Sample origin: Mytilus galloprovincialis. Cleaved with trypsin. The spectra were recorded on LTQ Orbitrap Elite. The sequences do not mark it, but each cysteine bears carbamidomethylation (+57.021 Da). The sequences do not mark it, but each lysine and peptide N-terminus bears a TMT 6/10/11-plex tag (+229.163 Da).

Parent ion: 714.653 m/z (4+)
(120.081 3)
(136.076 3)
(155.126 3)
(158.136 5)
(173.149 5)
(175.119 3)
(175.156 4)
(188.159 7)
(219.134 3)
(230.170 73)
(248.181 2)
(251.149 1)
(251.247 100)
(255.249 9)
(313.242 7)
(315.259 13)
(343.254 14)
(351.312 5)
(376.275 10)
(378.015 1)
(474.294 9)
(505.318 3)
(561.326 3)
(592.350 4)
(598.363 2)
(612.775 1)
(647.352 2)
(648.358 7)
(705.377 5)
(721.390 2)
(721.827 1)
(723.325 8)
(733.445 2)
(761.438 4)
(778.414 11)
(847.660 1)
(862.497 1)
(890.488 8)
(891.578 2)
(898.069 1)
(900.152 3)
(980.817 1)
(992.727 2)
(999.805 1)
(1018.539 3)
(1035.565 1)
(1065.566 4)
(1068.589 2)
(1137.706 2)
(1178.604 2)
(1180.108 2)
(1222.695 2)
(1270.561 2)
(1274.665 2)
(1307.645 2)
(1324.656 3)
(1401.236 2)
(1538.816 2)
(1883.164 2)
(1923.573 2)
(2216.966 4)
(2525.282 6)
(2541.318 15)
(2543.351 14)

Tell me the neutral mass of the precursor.
The m/z less the proton mass (1.00728), all multiplied by 4, is 2854.583 Da.

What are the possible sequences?
IMSSLEQKEESKGESEK (99%)

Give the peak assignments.
| m/z | ion |
|---|---|
| 230.170 | cleaved tag |
| 315.259 | a1 |
| 343.254 | b1 |
| 376.275 | y1 |
| 474.294 | b2 |
| 505.318 | y2 |
| 561.326 | b3 |
| 592.350 | y3 |
| 648.358 | b4 |
| 721.390 | y4 |
| 733.445 | a5 |
| 761.438 | b5 |
| 778.414 | y5 |
| 890.488 | b6 |
| 1018.539 | b7 |
| 1222.695 | y7 |

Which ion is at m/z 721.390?
Peak at m/z 721.390, assigned y4: the last 4 residues (ESEK), charge 1+.

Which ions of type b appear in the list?
b1, b2, b3, b4, b5, b6 and b7.

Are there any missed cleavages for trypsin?
The number of missed sites is 2: after K8 and K12.

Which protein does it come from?
14-3-3 protein epsilon (MGAL_10B038779, A0A8B6GKK5), residues 216 to 232.